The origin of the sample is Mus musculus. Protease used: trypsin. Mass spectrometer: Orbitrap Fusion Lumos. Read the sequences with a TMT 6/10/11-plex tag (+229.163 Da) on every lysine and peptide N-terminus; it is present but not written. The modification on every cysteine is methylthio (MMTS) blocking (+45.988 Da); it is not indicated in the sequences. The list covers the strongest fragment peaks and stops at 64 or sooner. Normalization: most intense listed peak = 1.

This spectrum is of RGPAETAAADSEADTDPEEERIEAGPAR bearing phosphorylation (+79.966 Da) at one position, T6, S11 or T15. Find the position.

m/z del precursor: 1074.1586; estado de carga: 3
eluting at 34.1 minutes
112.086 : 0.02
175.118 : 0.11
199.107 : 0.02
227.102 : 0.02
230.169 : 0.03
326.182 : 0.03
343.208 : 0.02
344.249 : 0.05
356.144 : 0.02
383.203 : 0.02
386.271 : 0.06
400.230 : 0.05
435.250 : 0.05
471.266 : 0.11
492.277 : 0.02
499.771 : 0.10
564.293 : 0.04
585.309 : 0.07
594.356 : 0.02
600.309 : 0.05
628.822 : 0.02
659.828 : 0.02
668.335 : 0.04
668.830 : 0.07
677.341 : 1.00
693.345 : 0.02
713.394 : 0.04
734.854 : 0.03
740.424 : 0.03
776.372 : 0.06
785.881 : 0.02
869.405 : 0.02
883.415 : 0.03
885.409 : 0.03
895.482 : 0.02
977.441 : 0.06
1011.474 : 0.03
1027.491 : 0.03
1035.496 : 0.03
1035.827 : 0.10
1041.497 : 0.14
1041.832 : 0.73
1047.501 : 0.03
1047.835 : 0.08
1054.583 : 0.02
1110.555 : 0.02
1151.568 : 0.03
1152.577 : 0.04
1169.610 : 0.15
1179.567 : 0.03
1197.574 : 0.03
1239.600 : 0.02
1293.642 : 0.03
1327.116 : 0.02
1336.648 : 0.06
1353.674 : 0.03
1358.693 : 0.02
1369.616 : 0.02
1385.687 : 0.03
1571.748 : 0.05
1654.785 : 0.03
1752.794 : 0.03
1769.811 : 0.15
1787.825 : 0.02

The answer is T15, corresponding to RGPAETAAADSEADT[+79.9663]DPEEERIEAGPAR. The modification must be on T15, not on S11, to fit b12 2+ at 693.345, b12 at 1385.687 and b14 at 1571.748. A modification at T15 accounts for b10 2+ at 585.309, b10 at 1169.610 and b14 at 1571.748, whereas one at T6 does not.

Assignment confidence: secure, 99%
What each peak is: [(112.086, "imm(R-NH3)"), (175.118, "y1"), (199.107, "internal PE-CO"), (227.102, "internal PE"), (230.169, "cleaved tag"), (326.182, "y3-NH3"), (343.208, "y3"), (356.144, "internal PEE"), (383.203, "y4-NH3"), (386.271, "b1"), (400.230, "y4"), (435.250, "y8 2+"), (471.266, "y5"), (492.277, "b8 2+"), (499.771, "y9 2+"), (564.293, "y10 2+"), (585.309, "b10 2+"), (594.356, "b4-NH3"), (600.309, "y6"), (628.822, "b11 2+"), (668.335, "y12-H2O 2+"), (668.830, "y12-NH3 2+"), (677.341, "y12 2+"), (693.345, "b12 2+"), (713.394, "y7"), (734.854, "y13 2+"), (740.424, "b5"), (776.372, "y14-H3PO4 2+"), (869.405, "y16-H3PO4 2+"), (885.409, "b16-H3PO4 2+"), (895.482, "b7-NH3"), (977.441, "y18-H3PO4 2+"), (1041.497, "precursor-H3PO4 3+"), (1054.583, "b9"), (1110.555, "y10-NH3"), (1152.577, "b10-NH3"), (1169.610, "b10"), (1336.648, "y12-NH3"), (1353.674, "y12"), (1385.687, "b12"), (1571.748, "b14"), (1654.785, "b15-H3PO4"), (1769.811, "b16-H3PO4")]